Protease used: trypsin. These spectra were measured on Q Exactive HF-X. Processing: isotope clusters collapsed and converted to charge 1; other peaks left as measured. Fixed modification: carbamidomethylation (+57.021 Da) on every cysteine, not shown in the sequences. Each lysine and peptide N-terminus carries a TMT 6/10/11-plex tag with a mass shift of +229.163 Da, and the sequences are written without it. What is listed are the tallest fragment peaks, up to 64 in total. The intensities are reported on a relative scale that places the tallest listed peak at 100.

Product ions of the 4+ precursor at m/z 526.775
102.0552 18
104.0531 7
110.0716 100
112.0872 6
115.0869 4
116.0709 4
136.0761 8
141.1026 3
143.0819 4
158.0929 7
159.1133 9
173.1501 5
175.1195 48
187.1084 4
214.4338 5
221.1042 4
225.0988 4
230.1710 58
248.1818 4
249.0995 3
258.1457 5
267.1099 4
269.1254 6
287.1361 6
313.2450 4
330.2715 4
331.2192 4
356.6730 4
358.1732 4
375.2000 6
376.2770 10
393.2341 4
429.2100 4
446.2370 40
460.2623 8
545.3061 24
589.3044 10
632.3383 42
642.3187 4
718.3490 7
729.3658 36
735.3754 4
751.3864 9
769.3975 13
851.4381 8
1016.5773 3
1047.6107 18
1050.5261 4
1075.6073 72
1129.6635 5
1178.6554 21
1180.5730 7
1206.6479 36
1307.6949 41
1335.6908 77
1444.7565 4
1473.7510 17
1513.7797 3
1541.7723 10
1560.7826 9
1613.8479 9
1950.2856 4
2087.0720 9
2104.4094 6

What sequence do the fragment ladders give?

For the precursor at m/z 526.775 in charge state 4+, the neutral mass is 2103.071 Da.

y series from the C-terminal end, starting value H2O + H+ (19.018):
y1 175.1195: +156.1017 = R
y3 375.2000: +200.0805 = a gap consistent with A + E
y4 446.2370: +71.0370 = A
y5 545.3061: +99.0691 = V
y6 632.3383: +87.0322 = S
y7 769.3975: +137.0592 = H
Gap between the last y ion and the whole peptide (MH+): 1334.68 = unidentified residues

The b ladder begins at 1.007 (a proton) and is read from the N-terminus:
b1 331.2192: +330.2119 = T with the terminal +229.16
b2 460.2623: +129.0431 = E
b3 589.3044: +129.0421 = E
b4 718.3490: +129.0446 = E
b5 1075.6073: +357.2583 = K(+229.16)
b6 1206.6479: +131.0406 = M
b7 1335.6908: +129.0429 = E

Sequence with mass gaps: TEEEKMEHSVA[200.0805 Da]R.

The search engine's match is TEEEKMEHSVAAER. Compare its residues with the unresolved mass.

Gap 200.0805 -> AE (200.080)
Peptide mass: 2103.067 Da (calculated).

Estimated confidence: firm
Fragment matches: 102.06 immonium E, 104.05 immonium M, 110.07 immonium H, 112.09 immonium R-NH3, 115.09 int. AA-CO, 143.08 int. AA, 158.09 y1-NH3, 159.11 int. SV-CO, 175.12 y1, 187.11 int. SV, 225.10 int. HS, 230.17 intact tag, 249.10 int. EH-H2O, 258.15 int. SVA, 267.11 int. EH, 287.14 y2-NH3, 331.22 b1, 358.17 y3-NH3, 375.20 y3, 429.21 y4-NH3, 446.24 y4, 460.26 b2, 545.31 y5, 589.30 b3, 632.34 y6, 718.35 b4, 751.39 y7-H2O, 769.40 y7, 1047.61 a5, 1075.61 b5, 1178.66 a6, 1206.65 b6, 1307.69 a7, 1335.69 b7, 1541.77 b9-H2O